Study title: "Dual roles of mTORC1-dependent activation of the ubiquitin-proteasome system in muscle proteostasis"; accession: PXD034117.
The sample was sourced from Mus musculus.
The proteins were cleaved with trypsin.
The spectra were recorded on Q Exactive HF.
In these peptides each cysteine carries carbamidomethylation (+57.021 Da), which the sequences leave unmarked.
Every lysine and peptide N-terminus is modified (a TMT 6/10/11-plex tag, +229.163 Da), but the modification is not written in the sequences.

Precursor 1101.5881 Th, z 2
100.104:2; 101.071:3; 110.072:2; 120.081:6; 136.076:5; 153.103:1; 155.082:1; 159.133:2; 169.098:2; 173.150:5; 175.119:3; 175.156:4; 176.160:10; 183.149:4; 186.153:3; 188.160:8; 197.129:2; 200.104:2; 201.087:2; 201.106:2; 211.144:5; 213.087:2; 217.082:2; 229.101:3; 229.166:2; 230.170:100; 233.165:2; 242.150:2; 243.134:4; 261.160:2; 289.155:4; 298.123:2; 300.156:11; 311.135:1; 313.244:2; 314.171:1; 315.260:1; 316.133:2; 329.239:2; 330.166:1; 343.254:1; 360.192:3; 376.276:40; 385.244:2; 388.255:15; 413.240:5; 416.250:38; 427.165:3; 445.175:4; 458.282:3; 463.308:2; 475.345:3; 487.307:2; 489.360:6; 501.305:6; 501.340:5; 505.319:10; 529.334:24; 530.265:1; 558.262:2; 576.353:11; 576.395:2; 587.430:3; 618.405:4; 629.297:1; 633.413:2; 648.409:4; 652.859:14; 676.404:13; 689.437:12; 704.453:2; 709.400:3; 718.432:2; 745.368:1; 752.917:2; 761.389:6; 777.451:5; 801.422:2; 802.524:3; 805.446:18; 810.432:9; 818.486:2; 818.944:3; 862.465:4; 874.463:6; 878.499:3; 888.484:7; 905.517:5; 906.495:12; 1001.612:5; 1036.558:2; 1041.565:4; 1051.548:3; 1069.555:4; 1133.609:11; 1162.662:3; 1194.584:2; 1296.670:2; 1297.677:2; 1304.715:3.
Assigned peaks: 376.28 = y1 | 505.32 = y2 | 576.35 = y3 | 689.44 = y4 | 818.49 = y5 | 905.52 = y6 | 1036.56 = y7 | 1133.61 = y8 | 1296.67 = y9 | 416.25 = b1 | 529.33 = b2 | 676.40 = b3 | 805.45 = b4 | 906.50 = b5 | 1069.56 = b6 | 487.31 = y2-H2O | 888.48 = b5-H2O | 1051.55 = b6-H2O | 388.26 = a1 | 501.34 = a2 | 648.41 = a3 | 777.45 = a4 | 878.50 = a5 | 1041.57 = a6 | 201.09 = AE internal | 201.11 = PM-CO internal | 217.08 = SE internal | 229.10 = PM internal | 233.17 = LF-CO internal | 243.13 = EL internal | 261.16 = LF internal | 298.12 = PMS-H2O internal | 314.17 = ELA internal | 316.13 = PMS internal | 330.17 = SEL internal | 445.18 = PMSE internal | 558.26 = PMSEL internal | 629.30 = PMSELA internal | 120.08 = immonium F | 136.08 = immonium Y | 230.17 = whole tag | 1297.68 = y9 iso1
Call: WLFETYPMSELAEK
Confidence: 0.99
Calculated monoisotopic mass: 2201.1484 Da; Precursor mass error: +6.0 ppm; Explained intensity: 66%; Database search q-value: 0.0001; Order not shown by the fragments: none